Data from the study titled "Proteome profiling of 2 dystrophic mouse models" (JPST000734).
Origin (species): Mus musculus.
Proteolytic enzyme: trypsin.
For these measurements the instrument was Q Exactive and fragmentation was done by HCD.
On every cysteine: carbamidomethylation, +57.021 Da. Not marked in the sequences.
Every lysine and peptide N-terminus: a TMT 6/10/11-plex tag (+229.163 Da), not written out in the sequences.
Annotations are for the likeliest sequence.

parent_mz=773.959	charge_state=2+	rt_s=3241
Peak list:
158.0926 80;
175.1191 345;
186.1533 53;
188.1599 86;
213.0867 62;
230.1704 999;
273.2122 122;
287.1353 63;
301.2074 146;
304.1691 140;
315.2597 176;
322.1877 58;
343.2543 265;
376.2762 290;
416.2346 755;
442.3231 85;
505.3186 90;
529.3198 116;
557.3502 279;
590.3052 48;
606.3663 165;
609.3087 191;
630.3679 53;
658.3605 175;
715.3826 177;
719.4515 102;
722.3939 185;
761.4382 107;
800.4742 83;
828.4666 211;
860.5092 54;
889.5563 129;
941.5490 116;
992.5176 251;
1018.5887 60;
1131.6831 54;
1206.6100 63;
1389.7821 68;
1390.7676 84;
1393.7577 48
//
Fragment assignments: y1 +K = 376.2762 | y2 +E = 505.3186 | y3 +T = 606.3663 | y4 +L = 719.4515 | y6 +GL = 889.5563 | y8 +IE = 1131.6831 | b1 +A = 301.2074 | b2 +D = 416.2346 | b3 +I = 529.3198 | b4 +E = 658.3605 | b5 +G = 715.3826 | b6 +L = 828.4666 | b7 +L = 941.5490 | a1 = 273.2122 | a4 = 630.3679 | a6 = 800.4742 | whole tag = 230.1704
Match: ADIEGLLTEK
Assignment confidence: 0.99
Could also be: -
Modifications: only the fixed ones; Formula: C63[13C]8H121N13[15N]2O22; Matched intensity: 57%; Backbone bonds with an ion: 9 of 9; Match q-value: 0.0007